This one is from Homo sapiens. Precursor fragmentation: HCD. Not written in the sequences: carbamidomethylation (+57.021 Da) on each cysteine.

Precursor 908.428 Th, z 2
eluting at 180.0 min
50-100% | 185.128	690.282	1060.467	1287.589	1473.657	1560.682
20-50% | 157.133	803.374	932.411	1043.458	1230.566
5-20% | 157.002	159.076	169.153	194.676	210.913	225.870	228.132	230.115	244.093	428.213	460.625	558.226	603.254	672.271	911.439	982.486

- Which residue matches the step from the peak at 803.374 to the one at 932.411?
  The interval measures 129.037 and matches glutamate (E), residue mass 129.043.

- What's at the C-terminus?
  That is asparagine (N).

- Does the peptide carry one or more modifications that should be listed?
  The answer is no.

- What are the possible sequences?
  LAASGEGGLQELSGHFEN 99%

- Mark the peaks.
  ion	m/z
y5	603.254
y6	690.282
y7	803.374
y8	932.411
y9	1060.467
y11	1230.566
y12	1287.589
y14	1473.657
y15	1560.682
b2	185.128
y2-H2O	244.093
y6-H2O	672.271
y9-NH3	1043.458
a2	157.133
internal-AS	159.076
internal-GGL	228.132
internal-AAS	230.115
internal-GLQE	428.213

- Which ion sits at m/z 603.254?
  The ion y5 gives the peak at m/z 603.254; it corresponds to the last 5 residues (GHFEN), charge 1+.

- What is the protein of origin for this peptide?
  Drebrin (DBN1, Q16643), residues 43 to 60.